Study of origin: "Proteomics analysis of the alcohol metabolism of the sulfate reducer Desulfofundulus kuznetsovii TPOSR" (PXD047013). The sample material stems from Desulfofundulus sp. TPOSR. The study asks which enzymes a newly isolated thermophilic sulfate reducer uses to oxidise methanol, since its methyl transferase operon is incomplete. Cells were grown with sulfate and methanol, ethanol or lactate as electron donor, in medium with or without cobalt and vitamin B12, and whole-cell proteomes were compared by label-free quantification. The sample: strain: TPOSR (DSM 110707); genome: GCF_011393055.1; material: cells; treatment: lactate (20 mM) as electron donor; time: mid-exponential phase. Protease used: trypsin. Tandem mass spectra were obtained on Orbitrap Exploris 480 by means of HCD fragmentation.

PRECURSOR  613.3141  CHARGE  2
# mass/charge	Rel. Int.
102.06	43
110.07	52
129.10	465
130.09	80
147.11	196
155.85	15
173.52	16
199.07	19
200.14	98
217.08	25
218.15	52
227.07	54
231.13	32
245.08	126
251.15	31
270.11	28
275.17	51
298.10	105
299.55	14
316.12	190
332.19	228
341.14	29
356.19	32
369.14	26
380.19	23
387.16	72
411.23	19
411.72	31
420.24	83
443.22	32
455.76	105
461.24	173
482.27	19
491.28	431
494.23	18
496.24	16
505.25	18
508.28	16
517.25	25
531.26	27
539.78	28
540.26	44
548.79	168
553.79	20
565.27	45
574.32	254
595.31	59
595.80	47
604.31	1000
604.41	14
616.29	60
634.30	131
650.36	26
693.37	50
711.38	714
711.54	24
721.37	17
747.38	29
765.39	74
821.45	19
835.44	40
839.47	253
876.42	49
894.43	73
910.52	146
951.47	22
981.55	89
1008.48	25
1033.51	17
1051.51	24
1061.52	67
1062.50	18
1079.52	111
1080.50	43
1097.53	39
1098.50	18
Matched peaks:
| m/z | ion |
|---|---|
| 147.11 | y1+ +K |
| 218.15 | y2+ +A |
| 275.17 | y3+ +G |
| 332.19 | y4+ +G |
| 461.24 | y5+ +E |
| 574.32 | y6+ +L |
| 711.38 | y7+ +H |
| 356.19 | y7++ |
| 839.47 | y8+ +K |
| 420.24 | y8++ |
| 910.52 | y9+ +A |
| 455.76 | y9++ |
| 981.55 | y10+ +A |
| 491.28 | y10++ |
| 548.79 | y11++ +D |
| 245.08 | b2+ +ED |
| 316.12 | b3+ +A |
| 387.16 | b4+ +A |
| 765.39 | b7+ +KHL |
| 894.43 | b8+ +E |
| 951.47 | b9+ +G |
| 1008.48 | b10+ +G |
| 1079.52 | b11+ +A |
| 540.26 | b11++ |
| 129.10 | y1-H2O+ |
| 130.09 | y1-NH3+ |
| 200.14 | y2-H2O+ |
| 443.22 | y5-H2O+ |
| 693.37 | y7-H2O+ |
| 411.72 | y8-NH3++ |
| 482.27 | y10-H2O++ |
| 539.78 | y11-H2O++ |
| 227.07 | b2-H2O+ |
| 298.10 | b3-H2O+ |
| 369.14 | b4-H2O+ |
| 634.30 | b6-H2O+ |
| 747.38 | b7-H2O+ |
| 876.42 | b8-H2O+ |
| 496.24 | b10-NH3++ |
| 1061.52 | b11-H2O+ |
| 1062.50 | b11-NH3+ |
| 531.26 | b11-H2O++ |
| 102.06 | a1+ |
| 217.08 | a2+ |
| 604.31 | precursor-H2O++ |
| 251.15 | internal-HL |
| 380.19 | internal-HLE |
| 110.07 | H immonium |
Assignment: EDAAKHLEGGAK
Confidence: high, 99%
Modifications: none
Chemical formula: C51H84N16O19
Monoisotopic mass: 1224.6099 Da
Mass error: +3.1 ppm
Backbone bonds with an ion: 11 of 11
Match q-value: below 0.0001
Protein match: Glyceraldehyde-3-phosphate dehydrogenase (SAMN02745219_00963, A0A1M6DLS5)